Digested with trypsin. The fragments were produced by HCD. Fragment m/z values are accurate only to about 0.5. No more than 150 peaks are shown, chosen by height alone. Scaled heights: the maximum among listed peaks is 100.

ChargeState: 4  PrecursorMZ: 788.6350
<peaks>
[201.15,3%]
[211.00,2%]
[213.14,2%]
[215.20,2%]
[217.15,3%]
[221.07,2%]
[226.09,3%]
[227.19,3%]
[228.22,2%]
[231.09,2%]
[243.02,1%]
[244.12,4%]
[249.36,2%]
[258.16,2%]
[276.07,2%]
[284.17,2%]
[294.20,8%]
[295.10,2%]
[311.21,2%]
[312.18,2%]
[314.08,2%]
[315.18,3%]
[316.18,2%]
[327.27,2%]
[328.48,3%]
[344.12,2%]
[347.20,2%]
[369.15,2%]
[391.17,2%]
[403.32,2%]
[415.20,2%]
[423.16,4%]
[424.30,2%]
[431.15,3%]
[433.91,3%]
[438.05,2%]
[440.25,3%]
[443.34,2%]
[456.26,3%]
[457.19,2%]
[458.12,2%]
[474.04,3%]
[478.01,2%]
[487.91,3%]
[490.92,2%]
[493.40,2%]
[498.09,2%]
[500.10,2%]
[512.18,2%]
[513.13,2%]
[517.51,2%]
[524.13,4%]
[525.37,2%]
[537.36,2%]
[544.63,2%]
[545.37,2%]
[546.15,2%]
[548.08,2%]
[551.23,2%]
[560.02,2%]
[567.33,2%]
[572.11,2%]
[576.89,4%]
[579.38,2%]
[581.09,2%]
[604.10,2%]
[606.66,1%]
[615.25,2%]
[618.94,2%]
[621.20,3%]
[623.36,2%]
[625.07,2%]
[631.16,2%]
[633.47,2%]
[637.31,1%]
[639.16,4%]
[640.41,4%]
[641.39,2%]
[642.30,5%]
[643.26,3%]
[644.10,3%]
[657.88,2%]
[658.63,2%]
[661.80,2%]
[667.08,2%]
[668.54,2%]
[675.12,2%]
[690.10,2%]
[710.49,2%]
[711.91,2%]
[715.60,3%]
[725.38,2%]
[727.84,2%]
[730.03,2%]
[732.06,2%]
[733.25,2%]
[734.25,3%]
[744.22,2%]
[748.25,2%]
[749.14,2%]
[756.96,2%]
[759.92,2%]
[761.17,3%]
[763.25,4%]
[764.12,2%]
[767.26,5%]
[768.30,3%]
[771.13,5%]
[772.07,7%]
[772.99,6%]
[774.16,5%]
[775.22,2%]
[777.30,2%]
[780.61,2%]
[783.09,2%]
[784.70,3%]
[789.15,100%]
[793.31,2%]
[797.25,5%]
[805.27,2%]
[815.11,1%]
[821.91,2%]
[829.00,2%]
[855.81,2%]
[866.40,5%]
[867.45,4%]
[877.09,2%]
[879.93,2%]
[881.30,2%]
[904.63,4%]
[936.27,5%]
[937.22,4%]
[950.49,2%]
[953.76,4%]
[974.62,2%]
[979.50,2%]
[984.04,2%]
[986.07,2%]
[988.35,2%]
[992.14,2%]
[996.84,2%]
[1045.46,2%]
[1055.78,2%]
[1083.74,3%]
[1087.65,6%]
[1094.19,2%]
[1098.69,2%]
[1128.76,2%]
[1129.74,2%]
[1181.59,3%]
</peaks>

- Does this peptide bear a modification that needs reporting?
  Yes. Present: oxidation on M12.

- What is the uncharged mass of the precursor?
  3150.511 Da, i.e. (m/z − 1.00728) × 4.

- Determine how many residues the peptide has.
  It contains 27 residues.

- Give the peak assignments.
  294.20	y2 +FK
524.13	y4 +TE
639.16	y5 +D
767.26	y6 +K
866.40	y7 +V
979.50	y8 +I
1181.59	y10 +SD
797.25	y20+++
221.07	b2 +YG
551.23	b5 +SDK
763.25	b7 +PD
772.07	b13++
936.27	b16++ +LTD
986.07	b17++ +V
764.12	b7 isotope

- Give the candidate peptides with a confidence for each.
  YGSDKPDTRFDM[Oxidation]LLTDVSDIVKDTEFK (high)

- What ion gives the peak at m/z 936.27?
  The peak at m/z 936.27 is the ion b16++, which here means the first 16 residues (YGSDKPDTRFDMLLTD), charge 2+.

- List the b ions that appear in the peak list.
  b2, b5, b7, b13, b16 and b17.

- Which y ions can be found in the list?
  y2, y4, y5, y6, y7, y8, y10 and y20.

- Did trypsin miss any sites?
  Missed sites: 2, after R9 and K22.